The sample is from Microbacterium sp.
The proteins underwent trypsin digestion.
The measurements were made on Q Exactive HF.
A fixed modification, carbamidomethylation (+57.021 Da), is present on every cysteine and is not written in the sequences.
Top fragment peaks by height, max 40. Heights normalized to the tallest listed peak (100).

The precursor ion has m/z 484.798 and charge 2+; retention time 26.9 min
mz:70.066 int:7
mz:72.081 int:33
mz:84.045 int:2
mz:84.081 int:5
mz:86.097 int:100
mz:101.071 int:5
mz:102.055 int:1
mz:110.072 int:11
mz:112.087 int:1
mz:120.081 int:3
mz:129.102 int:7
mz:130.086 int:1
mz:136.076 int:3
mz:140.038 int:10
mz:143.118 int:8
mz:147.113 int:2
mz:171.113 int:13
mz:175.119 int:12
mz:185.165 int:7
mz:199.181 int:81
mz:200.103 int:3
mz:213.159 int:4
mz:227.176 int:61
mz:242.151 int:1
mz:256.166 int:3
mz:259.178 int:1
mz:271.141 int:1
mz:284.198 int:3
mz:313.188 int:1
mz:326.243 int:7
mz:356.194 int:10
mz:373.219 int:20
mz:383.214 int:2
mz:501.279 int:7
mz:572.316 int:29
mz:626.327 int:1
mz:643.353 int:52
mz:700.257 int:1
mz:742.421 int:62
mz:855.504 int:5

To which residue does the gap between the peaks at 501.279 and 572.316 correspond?
It works out to 71.037, which fits alanine (A) (residue mass 71.037).

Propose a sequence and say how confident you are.
LLVAAQPTR (0.99)

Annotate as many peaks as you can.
{"86.10": "imm. L/I", "199.18": "a2", "742.42": "y7", "227.18": "b2", "643.35": "y6", "72.08": "imm. V", "572.32": "y5", "373.22": "y3", "171.11": "int. VA", "175.12": "y1", "356.19": "y3-NH3", "143.12": "int. VA-CO", "70.07": "imm. P", "185.17": "int. LV-CO", "501.28": "y4", "326.24": "b3", "101.07": "imm. Q", "855.50": "y8", "213.16": "int. LV", "200.10": "int. AQ", "284.20": "int. LVA", "84.05": "imm. Q-NH3", "242.15": "int. VAA", "626.33": "y6-NH3", "112.09": "imm. R-NH3", "271.14": "int. AAQ"}

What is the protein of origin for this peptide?
ABC transporter ATP-binding protein (NMQ05_06235, A0ACD4B9D9, Microbacterium maritypicum), residues 420 to 428.

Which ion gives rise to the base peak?
For m/z 86.097, the assignment is imm. L/I: the immonium ion of leucine or isoleucine.

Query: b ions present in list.
b2 and b3.

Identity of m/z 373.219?
At m/z 373.219: y3, corresponding to the last 3 residues (PTR), charge 1+.